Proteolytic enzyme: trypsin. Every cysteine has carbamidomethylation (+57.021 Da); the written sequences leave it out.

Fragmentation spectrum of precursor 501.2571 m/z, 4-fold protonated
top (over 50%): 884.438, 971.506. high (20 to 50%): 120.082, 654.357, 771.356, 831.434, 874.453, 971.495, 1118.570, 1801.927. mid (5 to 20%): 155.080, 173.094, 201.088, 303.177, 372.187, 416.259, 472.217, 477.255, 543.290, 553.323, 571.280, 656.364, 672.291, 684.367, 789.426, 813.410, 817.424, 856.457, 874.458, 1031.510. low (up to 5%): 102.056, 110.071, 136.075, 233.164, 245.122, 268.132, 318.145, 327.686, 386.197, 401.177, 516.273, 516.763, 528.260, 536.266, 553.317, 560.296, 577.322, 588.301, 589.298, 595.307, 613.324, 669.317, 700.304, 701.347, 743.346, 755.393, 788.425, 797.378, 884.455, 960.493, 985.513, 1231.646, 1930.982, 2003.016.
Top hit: AEAERDVLFPGYTHLQR, high, 99%
Modifications: none
Calculated mass: 2001.0068 Da
Precursor error: -3.8 ppm
Intensity explained: 63%
Bond coverage: 13 of 16
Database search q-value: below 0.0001
Order not shown by the fragments: A3-E4, R5-D6, Q16-R17
Peak labels: [(971.506, "y8"), (874.453, "y7"), (771.356, "b7"), (1801.927, "y15"), (654.357, "y5"), (1118.570, "y9"), (120.082, "imm. F"), (553.323, "y4"), (672.291, "b6"), (416.259, "y3"), (173.094, "a2"), (1031.510, "b9"), (817.424, "y6"), (201.088, "b2"), (472.217, "int. AERD"), (477.255, "y8-H2O++"), (856.457, "y7-H2O"), (303.177, "y2"), (155.080, "int. PG"), (884.455, "b8"), (110.071, "imm. H"), (1930.982, "y16"), (136.075, "imm. Y"), (327.686, "y5++"), (318.145, "int. PGY"), (102.056, "imm. E"), (516.273, "b9++"), (1231.646, "y10"), (401.177, "b4"), (386.197, "b7++")]